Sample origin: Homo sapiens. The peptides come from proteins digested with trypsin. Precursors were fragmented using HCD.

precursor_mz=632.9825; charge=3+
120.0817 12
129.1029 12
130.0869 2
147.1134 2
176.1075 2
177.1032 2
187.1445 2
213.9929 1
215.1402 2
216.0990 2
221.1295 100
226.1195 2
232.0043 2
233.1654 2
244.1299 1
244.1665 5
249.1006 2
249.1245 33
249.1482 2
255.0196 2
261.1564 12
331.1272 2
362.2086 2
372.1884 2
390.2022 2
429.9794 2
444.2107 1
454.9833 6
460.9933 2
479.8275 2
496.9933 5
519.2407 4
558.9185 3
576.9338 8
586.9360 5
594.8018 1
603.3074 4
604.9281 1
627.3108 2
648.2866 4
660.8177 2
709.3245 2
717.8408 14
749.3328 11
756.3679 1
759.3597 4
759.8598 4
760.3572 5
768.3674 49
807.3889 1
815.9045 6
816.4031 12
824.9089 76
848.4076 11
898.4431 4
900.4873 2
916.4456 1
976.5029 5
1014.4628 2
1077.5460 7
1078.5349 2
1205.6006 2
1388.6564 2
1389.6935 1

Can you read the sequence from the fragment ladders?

Neutral precursor mass: 1895.926 Da, from m/z 632.9825 at charge 3+.

y ladder (C-terminus first), start = water + proton (19.018):
y1 147.1134: +128.0956 = K
y2 261.1564: +114.0430 = N
y3 390.2022: +129.0458 = E
y4 519.2407: +129.0385 = E
y5 648.2866: +129.0459 = E
y6 749.3328: +101.0462 = T
y7 848.4076: +99.0748 = V
y8 976.5029: +128.0953 = K
y9 1077.5460: +101.0431 = T
y10 1205.6006: +128.0546 = Q
Step from the last y ion to MH+: 691.33 = an unassigned stretch

The b-ion series, read from the N-terminus, with a start of 1.007 (one proton):
b2 249.1245: +248.1172 = a mass that would fit F + T
b3 362.2086: +113.0841 = L/I

Across the two ladders, b 362.2086 to the complement of y 1205.6006: 330.13 = an unassigned stretch

These singly charged ions give only part of the sequence: {248.1172}L{330.13}QTKVTEEENK. L is written for L/I.

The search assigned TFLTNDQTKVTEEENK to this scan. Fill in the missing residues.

TF weighs 248.116, for the gap of 248.1172.
TND weighs 330.118, for the gap of 330.13.
Total: 1895.911 Da calculated, 1895.926 Da from the precursor.

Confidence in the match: 0.99
Ions assigned: [(120.0817, "immonium F"), (129.1029, "y1-H2O"), (130.0869, "y1-NH3"), (147.1134, "y1"), (187.1445, "int. LT-CO"), (215.1402, "int. LT"), (216.0990, "int. TN"), (221.1295, "a2"), (244.1299, "y2-NH3"), (249.1245, "b2"), (261.1564, "y2"), (331.1272, "int. TND"), (362.2086, "b3"), (372.1884, "y3-H2O"), (390.2022, "y3"), (444.2107, "int. LTND"), (519.2407, "y4"), (603.3074, "y10++"), (627.3108, "precursor-NH3+++"), (648.2866, "y5"), (660.8177, "y11++"), (709.3245, "y12-NH3++"), (717.8408, "y12++"), (749.3328, "y6"), (759.3597, "y13-H2O++"), (759.8598, "y13-NH3++"), (760.3572, "y13-NH3++ isotope"), (768.3674, "y13++"), (815.9045, "y14-H2O++"), (816.4031, "y14-NH3++"), (824.9089, "y14++"), (848.4076, "y7"), (898.4431, "y15++"), (976.5029, "y8"), (1077.5460, "y9"), (1205.6006, "y10")]